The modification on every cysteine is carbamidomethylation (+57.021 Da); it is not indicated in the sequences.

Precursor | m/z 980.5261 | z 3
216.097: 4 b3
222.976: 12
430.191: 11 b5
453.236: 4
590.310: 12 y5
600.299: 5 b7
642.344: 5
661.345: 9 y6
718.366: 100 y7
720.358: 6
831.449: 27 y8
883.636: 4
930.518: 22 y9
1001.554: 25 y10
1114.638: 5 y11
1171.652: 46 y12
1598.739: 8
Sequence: AGSDVAVLDDKNNSVIAVGIAVLGAGLMNR - 0.90
Chemical formula: C125H215N37O42S

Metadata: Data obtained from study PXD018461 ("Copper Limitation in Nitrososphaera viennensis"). Organism: Nitrososphaera viennensis EN76. For digestion, trypsin was used. The peptides were measured on Q Exactive Plus. Peaks come from MaxQuant's processed lists, in which most multiply charged fragments are given as 1+.